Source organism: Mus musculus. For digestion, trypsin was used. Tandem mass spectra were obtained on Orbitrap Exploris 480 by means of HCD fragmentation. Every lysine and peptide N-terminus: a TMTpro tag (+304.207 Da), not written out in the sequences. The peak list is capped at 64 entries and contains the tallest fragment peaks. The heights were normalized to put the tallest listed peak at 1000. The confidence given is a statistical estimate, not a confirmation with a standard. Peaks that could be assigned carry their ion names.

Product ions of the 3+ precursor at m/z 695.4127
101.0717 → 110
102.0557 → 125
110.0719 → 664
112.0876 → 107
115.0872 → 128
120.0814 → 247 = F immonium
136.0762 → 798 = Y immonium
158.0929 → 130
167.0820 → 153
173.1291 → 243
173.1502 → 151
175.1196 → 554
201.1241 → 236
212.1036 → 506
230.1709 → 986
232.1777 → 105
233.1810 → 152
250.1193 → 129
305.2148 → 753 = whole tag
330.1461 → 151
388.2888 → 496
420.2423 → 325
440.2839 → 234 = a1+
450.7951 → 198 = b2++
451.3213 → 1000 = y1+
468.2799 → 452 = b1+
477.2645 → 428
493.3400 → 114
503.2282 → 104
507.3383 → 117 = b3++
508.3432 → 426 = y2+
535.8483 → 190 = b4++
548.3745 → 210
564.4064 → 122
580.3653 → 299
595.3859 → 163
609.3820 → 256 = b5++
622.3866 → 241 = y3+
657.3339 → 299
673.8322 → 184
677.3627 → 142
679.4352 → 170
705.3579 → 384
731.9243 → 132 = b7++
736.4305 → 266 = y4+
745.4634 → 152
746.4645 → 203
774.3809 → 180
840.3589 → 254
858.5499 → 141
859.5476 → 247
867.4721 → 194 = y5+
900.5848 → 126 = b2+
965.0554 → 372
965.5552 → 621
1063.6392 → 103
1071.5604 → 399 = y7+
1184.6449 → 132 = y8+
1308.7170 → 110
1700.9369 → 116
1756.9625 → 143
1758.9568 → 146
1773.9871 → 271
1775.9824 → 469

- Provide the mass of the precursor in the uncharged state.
  With 1.00728 as the proton mass, (m/z − 1.00728) × 3 = 2083.216 Da.

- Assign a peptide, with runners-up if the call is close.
  YKIGFMNNGK (0.99)

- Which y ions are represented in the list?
  y1, y2, y3, y4, y5, y7 and y8.

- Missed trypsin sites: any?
  Count: 1. Location: after K2.

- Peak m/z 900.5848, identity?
  The peak at m/z 900.5848 is b2+: the first 2 residues (YK), charge 1+.

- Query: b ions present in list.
  b1, b2, b3, b4, b5 and b7.